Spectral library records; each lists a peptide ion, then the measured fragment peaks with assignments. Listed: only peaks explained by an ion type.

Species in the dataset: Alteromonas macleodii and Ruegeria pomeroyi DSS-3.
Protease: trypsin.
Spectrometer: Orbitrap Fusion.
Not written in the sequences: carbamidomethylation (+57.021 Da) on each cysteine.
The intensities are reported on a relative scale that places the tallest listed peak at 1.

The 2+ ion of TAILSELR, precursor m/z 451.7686
155.081 ... 0.03 <b2-18>;
157.108 ... 0.02 <y1-18>;
157.133 ... 0.08 <internal-AI-28>;
158.092 ... 0.08 <y1-17>;
173.092 ... 0.51 <b2>;
175.119 ... 0.35 <y1>;
183.113 ... 0.02 <internal-LS-18>;
185.128 ... 0.04 <internal-AI>;
199.180 ... 0.17 <internal-IL-28>;
201.124 ... 0.06 <internal-LS>;
217.082 ... 0.05 <internal-SE>;
227.175 ... 0.07 <internal-IL>;
268.165 ... 0.03 <b3-18>;
271.176 ... 0.11 <y2-17>;
286.175 ... 0.16 <b3>;
288.202 ... 0.42 <y2>;
312.154 ... 0.04 <internal-LSE-18>;
330.165 ... 0.05 <internal-LSE>;
417.245 ... 0.05 <y3>;
443.250 ... 0.02 <prec-17^2>;
486.263 ... 0.02 <y4-18>;
487.251 ... 0.04 <y4-17>;
504.277 ... 0.68 <y4>;
599.349 ... 0.05 <y5-18>;
600.337 ... 0.04 <y5-17>;
617.360 ... 1.00 <y5>;
712.430 ... 0.02 <y6-18>;
713.423 ... 0.02 <y6-17>;
730.443 ... 0.68 <y6>;
801.480 ... 0.09 <y7>
Confidence: near certain, 99%

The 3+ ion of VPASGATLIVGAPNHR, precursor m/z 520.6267
155.081 ... 0.22 <internal-AT-18>;
157.097 ... 0.08 <internal-VG>;
159.076 ... 0.07 <internal-AS>;
169.097 ... 0.10 <internal-PA>;
169.133 ... 0.11 <a2>;
173.092 ... 0.26 <internal-AT>;
175.119 ... 0.38 <y1>;
185.164 ... 0.15 <internal-IV-28>;
197.128 ... 0.12 <b2>;
213.159 ... 0.06 <internal-IV>;
215.139 ... 0.08 <internal-TL>;
228.133 ... 0.06 <internal-VGA>;
262.140 ... 0.18 <y4^2>;
312.177 ... 0.06 <y2>;
375.701 ... 0.07 <y7^2>;
384.187 ... 0.13 <internal-PASGA>;
412.215 ... 0.07 <b5>;
483.257 ... 0.07 <b6>;
485.238 ... 0.08 <internal-PASGAT>;
506.249 ... 0.07 <y4-17>;
523.273 ... 0.49 <y4>;
566.292 ... 0.15 <b7-18>;
584.301 ... 0.09 <b7>;
594.307 ... 0.13 <y5>;
634.310 ... 0.07 <y6-17>;
651.330 ... 1.00 <y6>;
679.374 ... 0.16 <b8-18>;
697.389 ... 0.18 <b8>;
750.399 ... 0.62 <y7>;
810.469 ... 0.08 <b9>;
863.484 ... 0.15 <y8>
Confidence: near certain, 99%